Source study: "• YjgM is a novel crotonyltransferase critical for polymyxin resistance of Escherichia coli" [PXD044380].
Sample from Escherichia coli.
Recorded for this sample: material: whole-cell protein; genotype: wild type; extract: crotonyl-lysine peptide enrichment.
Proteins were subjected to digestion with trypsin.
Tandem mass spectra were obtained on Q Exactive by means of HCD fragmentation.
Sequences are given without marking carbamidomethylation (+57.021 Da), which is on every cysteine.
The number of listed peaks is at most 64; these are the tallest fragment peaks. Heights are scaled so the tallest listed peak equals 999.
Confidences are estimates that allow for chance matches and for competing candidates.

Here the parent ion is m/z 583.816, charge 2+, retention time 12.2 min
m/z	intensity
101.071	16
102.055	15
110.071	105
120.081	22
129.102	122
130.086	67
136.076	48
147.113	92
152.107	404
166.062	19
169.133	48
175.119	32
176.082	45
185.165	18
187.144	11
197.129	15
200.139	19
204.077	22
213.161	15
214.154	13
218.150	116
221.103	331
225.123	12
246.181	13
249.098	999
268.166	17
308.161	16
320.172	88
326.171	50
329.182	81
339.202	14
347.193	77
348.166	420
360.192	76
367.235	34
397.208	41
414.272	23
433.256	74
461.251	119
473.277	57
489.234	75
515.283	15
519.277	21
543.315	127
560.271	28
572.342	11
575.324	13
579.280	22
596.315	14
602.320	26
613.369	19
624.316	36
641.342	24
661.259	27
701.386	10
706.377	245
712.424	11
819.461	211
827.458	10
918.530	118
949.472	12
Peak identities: {"y1": 147.113, "y2": 218.150, "y3": 347.193, "y4": 543.315, "y5": 706.377, "y6": 819.461, "y7": 918.530, "b2": 249.098, "b3": 348.166, "b4": 461.251, "b5": 624.316, "b7": 949.472, "y1-H2O": 129.102, "y1-NH3": 130.086, "y2-H2O": 200.139, "y3-H2O": 329.182, "a2": 221.103, "a3": 320.172, "a4": 433.256, "a5": 596.315, "int(VI-CO)": 185.165, "int(VI)": 213.161, "int(K(cr)E-H2O)": 308.161, "int(K(cr)E)": 326.171, "int(YK(cr))": 360.192, "int(K(cr)EA)": 397.208, "int(IYK(cr))": 473.277, "int(YK(cr)E)": 489.234, "int(YK(cr)EA)": 560.271, "int(VIYK(cr))": 572.342, "int(IYK(cr)E)": 602.320, "imm(Q)": 101.071, "imm(E)": 102.055, "imm(H)": 110.071, "imm(Y)": 136.076}
Leading candidate: (pyro)-QHVIYK(cr)EAK
ID confidence: 0.99
Close rivals: n/a
Modifications: cyclisation to pyroglutamate on the N-terminus and crotonylation on K6
Elemental formula: C55H83N13O15
Calculated mass: 1165.6132 Da
Share of listed intensity explained: 81%
Backbone bonds with an ion: 7 of 8